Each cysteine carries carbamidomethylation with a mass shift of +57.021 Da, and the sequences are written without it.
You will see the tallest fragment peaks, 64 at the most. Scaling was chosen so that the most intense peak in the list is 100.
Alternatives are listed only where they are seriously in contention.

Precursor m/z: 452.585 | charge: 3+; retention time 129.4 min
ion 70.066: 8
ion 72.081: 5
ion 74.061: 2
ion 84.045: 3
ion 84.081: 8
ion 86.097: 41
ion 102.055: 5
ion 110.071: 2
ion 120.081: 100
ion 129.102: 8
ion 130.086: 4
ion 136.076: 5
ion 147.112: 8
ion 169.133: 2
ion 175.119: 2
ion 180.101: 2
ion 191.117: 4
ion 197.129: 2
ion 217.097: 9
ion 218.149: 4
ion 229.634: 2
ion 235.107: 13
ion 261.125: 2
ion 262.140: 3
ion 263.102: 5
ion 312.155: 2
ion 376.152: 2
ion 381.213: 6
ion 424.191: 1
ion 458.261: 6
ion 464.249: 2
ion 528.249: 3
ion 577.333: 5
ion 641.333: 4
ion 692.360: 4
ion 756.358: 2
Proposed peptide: GKVEEIELPVDK
Confidence: high, 90%
Chemical formula: C60H102N14O21
Share of listed intensity explained: 36%
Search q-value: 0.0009
From protein: type I protein arginine methyltransferase (TRIADDRAFT_49708, B3RLW0)
Residues: 95-106
Precursor neutral mass: 1354.733 Da
Fragment matches: 147.112 -> y1 +K, 74.061 -> y1²⁺, 262.140 -> y2 +D, 458.261 -> y4 +PV, 229.634 -> y4²⁺, 129.102 -> y1-H2O, 130.086 -> y1-NH3, 312.155 -> internal-PVD, 70.066 -> immonium P, 72.081 -> immonium V, 84.045 -> immonium E-H2O, 84.081 -> immonium K-NH3, 86.097 -> immonium L/I, 102.055 -> immonium E

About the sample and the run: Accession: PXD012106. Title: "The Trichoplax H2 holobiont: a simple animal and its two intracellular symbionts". Biological source: Trichoplax sp. H2. The peptides result from digestion with trypsin. Instrument and fragmentation method: Q Exactive, HCD.